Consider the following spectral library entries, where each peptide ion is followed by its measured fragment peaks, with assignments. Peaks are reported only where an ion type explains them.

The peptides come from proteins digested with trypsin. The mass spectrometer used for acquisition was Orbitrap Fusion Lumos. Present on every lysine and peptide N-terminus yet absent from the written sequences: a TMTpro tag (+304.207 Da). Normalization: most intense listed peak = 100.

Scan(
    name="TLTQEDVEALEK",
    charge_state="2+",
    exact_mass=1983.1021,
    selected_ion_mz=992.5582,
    MZ=np.array([305.22, 406.26, 451.32, 519.35, 580.36, 620.40, 693.45, 748.45, 764.48, 877.49, 893.53, 983.56, 1091.59, 1107.62, 1220.63, 1236.66, 1291.67, 1364.72, 1404.75, 1465.77, 1533.80, 1578.85]),
    intensity=np.array([46.9, 70.7, 100.0, 60.8, 60.5, 59.1, 73.1, 32.5, 54.8, 34.4, 59.2, 41.9, 50.5, 20.0, 85.6, 33.0, 86.6, 20.2, 44.6, 24.7, 27.3, 17.3]),
    ion=["tag ion", "b1", "y1", "b2", "y2", "b3", "y3", "b4", "y4", "b5", "y5", "prec-H2O 2+", "b7", "y7", "b8", "y8", "b9", "y9", "b10", "y10", "b11", "y11"]
)
Certainty: 0.99

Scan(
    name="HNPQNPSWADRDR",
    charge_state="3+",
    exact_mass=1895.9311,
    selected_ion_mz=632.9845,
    MZ=np.array([175.12, 221.64, 223.63, 226.12, 278.66, 305.22, 327.19, 340.16, 391.22, 414.28, 428.24, 442.28, 446.25, 448.24, 556.32, 671.32, 719.83, 728.34, 861.91, 984.47, 985.45, 1002.48, 1099.49]),
    intensity=np.array([62.3, 13.7, 23.3, 15.4, 44.0, 16.6, 36.6, 40.7, 15.9, 17.4, 24.7, 22.9, 14.4, 25.8, 100.0, 63.1, 25.4, 34.9, 33.9, 13.2, 38.7, 26.2, 23.1]),
    ion=["y1", "b1 2+", "y3 2+", "internal PQ", "b2 2+", "tag ion", "b3 2+", "internal NPQ", "b4 2+", "a1", "y3-H2O", "b1", "y3", "b5 2+", "b2", "y11 2+", "y12-NH3 2+", "y12 2+", "b12 2+", "y8-H2O", "y8-NH3", "y8", "y9-NH3"]
)
Certainty: 0.99

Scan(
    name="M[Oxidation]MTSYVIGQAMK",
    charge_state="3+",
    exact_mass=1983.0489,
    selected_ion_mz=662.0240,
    MZ=np.array([136.08, 257.13, 305.21, 451.32, 452.25, 582.36, 583.29, 653.40, 666.33, 684.34, 753.36, 764.43, 771.37, 821.46, 838.48, 870.44, 906.44, 916.42, 934.43, 969.50, 1033.50, 1082.59]),
    intensity=np.array([40.9, 6.9, 24.8, 100.0, 11.2, 89.0, 10.5, 60.8, 9.9, 16.0, 32.0, 7.1, 39.1, 9.9, 28.6, 14.4, 9.9, 6.5, 61.5, 16.8, 44.0, 6.3]),
    ion=["imm(Y)", "internal GQA", "tag ion", "y1", "b1", "y2", "b2", "y3", "b3-H2O", "b3", "b4-H2O", "y4-NH3", "b4", "y5-NH3", "y5", "b5-CH4SO", "a5", "b5-H2O", "b5", "b6-CH4SO", "b6", "b7-CH4SO"]
)
Certainty: 0.90
Alternatives: MM[Oxidation]TSYVIGQAMK (prob. 0.05)

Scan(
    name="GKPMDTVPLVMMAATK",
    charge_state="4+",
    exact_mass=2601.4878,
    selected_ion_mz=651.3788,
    MZ=np.array([183.15, 203.08, 211.14, 235.09, 263.09, 303.20, 305.21, 310.21, 334.12, 338.72, 397.77, 451.32, 511.82, 552.37, 569.33, 610.85, 619.86, 623.40, 669.39, 694.44, 717.92, 774.46, 807.48, 823.99, 825.48, 889.51, 956.52, 1337.77]),
    intensity=np.array([4.0, 1.7, 8.1, 1.5, 1.8, 1.1, 3.4, 7.8, 1.7, 1.2, 4.8, 23.8, 4.2, 22.9, 14.0, 13.0, 29.6, 20.2, 100.0, 13.5, 7.6, 43.7, 1.8, 22.2, 3.8, 5.2, 1.8, 2.8]),
    ion=["internal PL-CO", "internal MA", "internal PL", "internal MM-CO", "internal MM", "y3-H2O 2+", "tag ion", "internal VPL", "internal MMA", "y4-H2O 2+", "b2 2+", "y1", "b4 2+", "y2", "b5 2+", "b6-H2O 2+", "b6 2+", "y3", "b7 2+", "y4", "b8 2+", "b9 2+", "y5-H2O", "b10 2+", "y5", "b11 2+", "y6", "b7"]
)
Certainty: 0.99

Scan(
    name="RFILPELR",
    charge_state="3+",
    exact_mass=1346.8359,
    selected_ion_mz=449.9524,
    MZ=np.array([175.12, 227.10, 231.16, 271.18, 288.20, 304.70, 340.19, 417.78, 466.31, 497.27, 514.30, 530.83, 591.36, 627.38, 704.44, 740.46, 887.53, 1060.65]),
    intensity=np.array([50.4, 9.3, 8.4, 12.1, 100.0, 10.3, 5.5, 34.3, 18.3, 13.0, 67.1, 59.2, 41.7, 25.1, 19.9, 19.0, 37.9, 11.4]),
    ion=["y1", "internal PE", "b1 2+", "y2-NH3", "y2", "b2 2+", "internal LPE", "b4 2+", "b5 2+", "y4-NH3", "y4", "b6 2+", "b2-NH3", "y5", "b3-NH3", "y6", "y7", "b6"]
)
Certainty: 0.99